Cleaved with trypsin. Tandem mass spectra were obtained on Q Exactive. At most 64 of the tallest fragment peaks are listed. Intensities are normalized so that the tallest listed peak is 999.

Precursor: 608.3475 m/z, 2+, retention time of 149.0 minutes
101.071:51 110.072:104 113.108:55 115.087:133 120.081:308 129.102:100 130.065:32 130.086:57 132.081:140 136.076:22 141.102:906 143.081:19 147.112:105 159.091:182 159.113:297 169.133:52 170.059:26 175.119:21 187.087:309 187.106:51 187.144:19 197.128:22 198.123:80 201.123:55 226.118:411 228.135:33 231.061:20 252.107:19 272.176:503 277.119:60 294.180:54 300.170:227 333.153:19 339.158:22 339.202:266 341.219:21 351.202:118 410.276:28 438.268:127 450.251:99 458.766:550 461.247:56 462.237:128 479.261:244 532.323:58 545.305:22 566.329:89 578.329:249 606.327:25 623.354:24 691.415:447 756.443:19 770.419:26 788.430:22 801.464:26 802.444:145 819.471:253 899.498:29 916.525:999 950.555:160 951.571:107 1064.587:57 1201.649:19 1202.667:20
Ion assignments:
y1 +K 147.112
y2 +F 294.180
y3 +G 351.202
y4 +Q 479.261
y5 +V 578.329
y6 +L 691.415
y7 +Q 819.471
y8 +P 916.525
y8^2 458.766
b2 +LW 300.170
y1-H2O 129.102
y1-NH3 130.086
y4-H2O 461.247
y4-NH3 462.237
y7-NH3 802.444
y8-NH3 899.498
y8-NH3^2 450.251
a2 272.176
internal-PQ-CO 198.123
internal-PQ 226.118
internal-VQ 228.135
internal-QGF 333.153
internal-PQL 339.202
internal-QLV 341.219
internal-PQLV 438.268
internal-PQLVQ 566.329
internal-PQLVQG 623.354
immonium Q 101.071
immonium F 120.081
immonium W 159.091
Top candidate: LWPQLVQGFK (prob. 99%)
PTMs: none
Error: -0.6 ppm
Explained intensity: 67%
Bond coverage: 8 of 9
Order taken from the database: L1-W2